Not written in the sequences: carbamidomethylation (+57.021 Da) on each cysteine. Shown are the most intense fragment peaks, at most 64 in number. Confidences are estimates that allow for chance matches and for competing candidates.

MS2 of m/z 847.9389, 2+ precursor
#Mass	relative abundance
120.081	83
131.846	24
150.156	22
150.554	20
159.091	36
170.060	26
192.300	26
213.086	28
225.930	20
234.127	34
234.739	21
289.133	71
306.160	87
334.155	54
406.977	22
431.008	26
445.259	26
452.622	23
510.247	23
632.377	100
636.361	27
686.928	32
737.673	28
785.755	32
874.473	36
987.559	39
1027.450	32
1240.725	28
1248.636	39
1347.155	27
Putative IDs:
1) WFLTCINQPQFLK	fairly high, 90%
Elemental formula: C81H119N19O19S
Precursor error: -1.1 ppm
Bonds covered: 5 of 12
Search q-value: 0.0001
Protein's organism: Sparus aurata
Order not shown by the fragments: W1-F2, T4-C5, N7-Q8, P9-K13
Assigned peaks:
| m/z | ion |
|---|---|
| 632.377 | y5+ |
| 306.160 | a2+ |
| 120.081 | F immonium |
| 334.155 | b2+ |
| 987.559 | y8+ |
| 1248.636 | y10+ |
| 159.091 | W immonium |
| 874.473 | y7+ |

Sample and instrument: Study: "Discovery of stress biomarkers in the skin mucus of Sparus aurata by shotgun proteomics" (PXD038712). Organism(s): Sparus aurata. Conditions of this sample: material: skin mucus; treatment: hypoxia. Protease: trypsin. Instrument used: Q Exactive.